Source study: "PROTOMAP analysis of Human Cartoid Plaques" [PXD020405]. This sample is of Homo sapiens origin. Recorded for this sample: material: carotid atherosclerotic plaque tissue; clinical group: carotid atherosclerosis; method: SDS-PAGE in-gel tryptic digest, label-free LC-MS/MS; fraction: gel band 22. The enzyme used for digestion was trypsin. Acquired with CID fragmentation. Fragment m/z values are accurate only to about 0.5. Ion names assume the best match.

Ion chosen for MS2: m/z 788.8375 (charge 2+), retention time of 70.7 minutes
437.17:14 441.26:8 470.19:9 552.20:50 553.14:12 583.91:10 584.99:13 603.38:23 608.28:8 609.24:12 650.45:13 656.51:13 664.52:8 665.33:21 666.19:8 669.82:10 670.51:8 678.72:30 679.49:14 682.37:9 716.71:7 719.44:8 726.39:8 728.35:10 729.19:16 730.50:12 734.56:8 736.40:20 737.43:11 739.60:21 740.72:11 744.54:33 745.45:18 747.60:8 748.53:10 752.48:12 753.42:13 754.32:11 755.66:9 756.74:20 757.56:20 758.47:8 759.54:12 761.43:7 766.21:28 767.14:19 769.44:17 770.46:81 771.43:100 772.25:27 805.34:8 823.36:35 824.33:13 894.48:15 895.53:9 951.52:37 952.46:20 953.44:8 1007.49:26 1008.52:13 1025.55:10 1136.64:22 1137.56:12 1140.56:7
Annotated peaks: 437.17 y3 +M[Oxidation]DR; 552.20 y4 +N[Deamidated]; 665.33 y5 +L; 766.21 y6 +T; 823.36 y7 +G; 951.52 y9 +GA; 1136.64 y11 +GQ; 650.45 y12 2+ +Y; 441.26 b4; 1025.55 b11; 1140.56 b12 +N[Deamidated]; 805.34 y7-H2O; 608.28 b6-H2O; 609.24 b6-NH3; 736.40 b8-H2O; 1007.49 b11-H2O; 470.19 a5; 894.48 y8 or b10-H2O; 553.14 y4 iso1; 737.43 b8-H2O iso1; 824.33 y7 iso1; 952.46 y9 iso1; 1008.52 b11-H2O iso1; 1137.56 y11 iso1
Rank 1: GYGYGQGAGTLN[Deamidated]M[Oxidation]DR
Probability correct: 99%
PTMs: deamidation on N12 and oxidation on M13; Calculated mass: 1575.6624 Da; Explained intensity: 38%; Observed mass: 1575.660 Da